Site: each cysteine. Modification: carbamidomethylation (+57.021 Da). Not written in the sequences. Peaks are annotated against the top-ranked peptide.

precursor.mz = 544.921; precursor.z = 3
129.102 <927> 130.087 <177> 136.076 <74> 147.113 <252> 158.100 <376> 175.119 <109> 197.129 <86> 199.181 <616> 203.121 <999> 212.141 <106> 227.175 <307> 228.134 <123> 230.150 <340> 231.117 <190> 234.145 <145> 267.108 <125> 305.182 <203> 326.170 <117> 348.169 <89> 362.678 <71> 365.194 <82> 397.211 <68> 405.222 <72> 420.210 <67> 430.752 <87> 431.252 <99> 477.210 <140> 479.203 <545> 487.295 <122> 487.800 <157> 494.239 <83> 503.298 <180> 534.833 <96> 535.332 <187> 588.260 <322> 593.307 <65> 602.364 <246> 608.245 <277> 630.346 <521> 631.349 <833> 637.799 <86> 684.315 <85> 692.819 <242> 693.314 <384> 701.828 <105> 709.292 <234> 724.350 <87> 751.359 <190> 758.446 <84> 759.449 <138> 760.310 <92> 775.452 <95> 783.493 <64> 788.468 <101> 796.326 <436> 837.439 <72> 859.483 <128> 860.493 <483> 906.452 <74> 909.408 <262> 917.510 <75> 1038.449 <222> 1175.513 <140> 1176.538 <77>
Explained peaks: a2 (203.12) | y4 (479.20) | y7 (796.33) | y12-NH3^2 (693.31) | y10^2 (588.26) | y5 (608.25) | y8 (909.41) | y12-H2O^2 (692.82) | y6 (709.29) | y9 (1038.45) | b2 (231.12) | y13^2 (751.36) | y10 (1175.51) | y1 (175.12) | y12^2 (701.83) | b6 (724.35) | y11^2 (637.80) | int. QVHE (494.24) | int. QVH (365.19) | b8-H2O (906.45) | b7 (837.44) | b6^2 (362.68)
Possible sequences:
  MVQVHELSTEGCSR [0.99]
Modified residues: only the fixed ones
Elemental formula: C65H109N21O24S2
Theoretical neutral mass: 1631.7396 Da
Intensity explained: 38%
Bonds covered: 11 of 13
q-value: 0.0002

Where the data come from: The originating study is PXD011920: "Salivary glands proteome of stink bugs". Proteins were digested with trypsin. Measurements were performed with Q Exactive Plus as the instrument.